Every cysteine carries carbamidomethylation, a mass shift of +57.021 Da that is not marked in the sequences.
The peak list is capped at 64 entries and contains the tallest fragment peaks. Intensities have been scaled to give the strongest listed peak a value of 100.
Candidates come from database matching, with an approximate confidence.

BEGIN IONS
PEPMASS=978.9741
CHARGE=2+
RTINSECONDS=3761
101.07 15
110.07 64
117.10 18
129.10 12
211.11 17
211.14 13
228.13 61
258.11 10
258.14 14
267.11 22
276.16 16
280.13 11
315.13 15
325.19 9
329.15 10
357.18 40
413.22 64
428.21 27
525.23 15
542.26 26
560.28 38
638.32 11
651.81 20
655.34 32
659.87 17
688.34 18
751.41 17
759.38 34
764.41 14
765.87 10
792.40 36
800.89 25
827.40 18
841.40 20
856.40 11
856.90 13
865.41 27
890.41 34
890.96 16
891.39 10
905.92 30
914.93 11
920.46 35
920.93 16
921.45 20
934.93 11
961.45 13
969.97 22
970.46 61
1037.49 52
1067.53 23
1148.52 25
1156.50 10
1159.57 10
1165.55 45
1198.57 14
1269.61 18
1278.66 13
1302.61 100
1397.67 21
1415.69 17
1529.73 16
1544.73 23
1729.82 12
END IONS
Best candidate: VQEANIHQFMAQFHEK, probability 0.99
Calculated mass: 1955.9312 Da
Error: +1.2 ppm
Bonds covered: 14 of 15
Peak assignments: {"101.07": "imm Q", "110.07": "imm H", "129.10": "y1-H2O", "211.11": "b2-NH3", "228.13": "b2", "258.11": "internal QE", "258.14": "y2-H2O", "267.11": "internal HE", "276.16": "y2", "315.13": "internal EAN", "329.15": "internal QEA", "357.18": "b3", "413.22": "y3", "428.21": "b4", "525.23": "b5-NH3", "542.26": "b5", "560.28": "y4", "638.32": "b6-NH3", "651.81": "y10++", "655.34": "b6", "688.34": "y5", "759.38": "y6", "764.41": "a7", "792.40": "b7", "800.89": "y13++", "841.40": "b14++", "856.40": "y14-H2O++", "856.90": "y14-NH3++", "865.41": "y14++", "905.92": "b15++", "920.46": "b8", "920.93": "y15-NH3++", "969.97": "precursor-H2O++", "970.46": "precursor-NH3++", "1037.49": "y8", "1067.53": "b9", "1148.52": "y9-NH3", "1165.55": "y9", "1198.57": "b10", "1269.61": "b11", "1302.61": "y10", "1397.67": "b12", "1415.69": "y11", "1529.73": "y12", "1544.73": "b13", "1729.82": "y14"}

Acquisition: Species sampled: Homo sapiens. Experimental condition: material: bladder tissue; method: LC-MS/MS, Q Exactive HF. Digestion: trypsin. How were the ions fragmented? By HCD.